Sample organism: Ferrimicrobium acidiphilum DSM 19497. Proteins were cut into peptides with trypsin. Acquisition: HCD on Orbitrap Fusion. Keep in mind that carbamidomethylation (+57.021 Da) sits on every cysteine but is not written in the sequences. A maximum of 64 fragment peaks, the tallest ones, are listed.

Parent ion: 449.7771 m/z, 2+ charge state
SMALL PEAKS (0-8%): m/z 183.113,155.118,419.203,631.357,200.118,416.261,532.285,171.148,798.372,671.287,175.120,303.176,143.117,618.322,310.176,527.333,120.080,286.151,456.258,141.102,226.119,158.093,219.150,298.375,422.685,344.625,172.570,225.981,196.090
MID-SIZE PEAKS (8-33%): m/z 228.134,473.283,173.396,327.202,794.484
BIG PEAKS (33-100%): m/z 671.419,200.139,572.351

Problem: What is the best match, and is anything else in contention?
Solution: NIVVGLGAR
Estimated probability: 0.99

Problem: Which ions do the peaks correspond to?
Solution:
* 671.419 = y7
* 200.139 = a2
* 572.351 = y6
* 228.134 = b2
* 473.283 = y5
* 327.202 = b3
* 416.261 = y4
* 175.120 = y1
* 303.176 = y3
* 310.176 = b3-NH3
* 286.151 = y3-NH3
* 456.258 = y5-NH3
* 158.093 = y1-NH3

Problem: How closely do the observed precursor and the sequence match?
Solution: The calculated m/z equals 449.7771; accordingly, the error equals +0.1 ppm.

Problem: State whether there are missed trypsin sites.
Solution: Zero.

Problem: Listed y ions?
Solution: y1, y3, y4, y5, y6 and y7.